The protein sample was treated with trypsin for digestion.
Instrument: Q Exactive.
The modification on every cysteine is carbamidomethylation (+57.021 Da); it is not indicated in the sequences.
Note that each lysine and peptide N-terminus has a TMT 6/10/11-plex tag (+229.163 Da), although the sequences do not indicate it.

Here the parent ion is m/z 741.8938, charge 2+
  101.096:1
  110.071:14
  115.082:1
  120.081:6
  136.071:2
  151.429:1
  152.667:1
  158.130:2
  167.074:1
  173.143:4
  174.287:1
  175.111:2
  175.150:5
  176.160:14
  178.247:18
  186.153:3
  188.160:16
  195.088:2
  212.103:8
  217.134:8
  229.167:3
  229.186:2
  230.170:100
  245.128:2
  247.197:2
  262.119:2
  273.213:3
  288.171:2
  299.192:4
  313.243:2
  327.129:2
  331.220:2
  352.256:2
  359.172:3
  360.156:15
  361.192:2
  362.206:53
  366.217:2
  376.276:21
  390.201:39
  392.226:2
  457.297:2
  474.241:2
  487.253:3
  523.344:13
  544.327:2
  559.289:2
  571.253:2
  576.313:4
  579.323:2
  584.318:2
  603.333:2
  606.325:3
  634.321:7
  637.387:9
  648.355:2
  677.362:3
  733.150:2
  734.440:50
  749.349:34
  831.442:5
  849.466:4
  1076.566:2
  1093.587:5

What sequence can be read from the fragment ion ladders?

From precursor m/z 741.8938 and charge 2+, the neutral mass comes to 1481.773 Da.

In the y series, reading runs from the C-terminus and begins at water plus a proton (19.018):
y1 376.276: +357.258 = K(+229.16)
y2 523.344: +147.068 = F
y3 637.387: +114.043 = N
y4 734.440: +97.053 = P
y5 849.466: +115.026 = D
y7 1093.587: +244.121 = a gap consistent with F + P, or L/I + M
Last y ion to whole peptide (MH+): 389.19 = C(+57.02) with the terminal +229.16

b series read N-terminus first; origin at a proton (1.007):
b1 390.201: +389.194 = C(+57.02) with the terminal +229.16
b2 487.253: +97.052 = P
b3 634.321: +147.068 = F
b4 749.349: +115.028 = D

The matched sequence, CPFDPNFK, has a theoretical mass of 1481.774 Da.

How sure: almost certain, 99%
Matched peaks: y1 (376.276); y2 (523.344); y3 (637.387); y4 (734.440); y5 (849.466); y7 (1093.587); b1 (390.201); b2 (487.253); b3 (634.321); b4 (749.349); y7-17 (1076.566); a1 (362.206); a3 (606.325); int. PN (212.103); int. PF-28 (217.134); int. PF (245.128); int. NF (262.119); int. DPN (327.129); int. PNF (359.172); int. PFD (360.156); int. PFDPN (571.253); imm. F (120.081); whole tag (230.170)